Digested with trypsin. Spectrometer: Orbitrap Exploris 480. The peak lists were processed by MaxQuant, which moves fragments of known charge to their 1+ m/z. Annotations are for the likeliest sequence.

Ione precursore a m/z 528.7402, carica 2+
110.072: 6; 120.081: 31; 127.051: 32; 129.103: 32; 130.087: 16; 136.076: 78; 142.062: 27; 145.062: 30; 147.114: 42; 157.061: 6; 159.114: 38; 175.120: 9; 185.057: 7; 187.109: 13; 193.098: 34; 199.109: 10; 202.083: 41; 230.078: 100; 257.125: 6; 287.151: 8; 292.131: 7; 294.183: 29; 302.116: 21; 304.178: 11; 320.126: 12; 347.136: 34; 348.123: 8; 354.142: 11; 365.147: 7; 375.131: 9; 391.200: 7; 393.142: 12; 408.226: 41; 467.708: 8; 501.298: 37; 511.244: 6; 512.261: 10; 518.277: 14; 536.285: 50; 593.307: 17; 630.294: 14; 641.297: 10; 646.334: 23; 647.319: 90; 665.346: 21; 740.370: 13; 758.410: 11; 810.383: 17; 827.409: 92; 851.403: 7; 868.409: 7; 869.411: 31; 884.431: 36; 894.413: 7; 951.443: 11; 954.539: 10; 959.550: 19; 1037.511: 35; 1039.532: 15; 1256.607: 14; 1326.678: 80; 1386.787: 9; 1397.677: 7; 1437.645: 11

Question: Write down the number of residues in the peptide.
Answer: 8 amino acid residues.

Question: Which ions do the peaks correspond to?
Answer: imm. F 120.081; y1-H2O 129.103; y1-NH3 130.087; imm. Y 136.076; a1 145.062; y1 147.114; a2 202.083; b2 230.078; internal QQ 257.125; internal YQ 292.131; y2 294.183; a3 365.147; b3-H2O 375.131; y3-NH3 391.200; b3 393.142; y3 408.226; y4-H2O 518.277; y4 536.285; y5-NH3 647.319; y6-NH3 810.383; y6 827.409; y7 884.431

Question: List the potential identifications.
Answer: (cam)-DGYQQNFK
Confidence: probable

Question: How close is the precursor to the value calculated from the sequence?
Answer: -1.3 ppm, based on a calculated m/z of 528.7409.

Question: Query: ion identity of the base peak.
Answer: Peak m/z 230.078 -> b2: the first 2 residues (DG), charge 1+.

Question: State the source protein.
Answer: Caprin-1 (CAPRIN1, Q14444), residues 668 to 675.

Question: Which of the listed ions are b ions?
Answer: b2 and b3.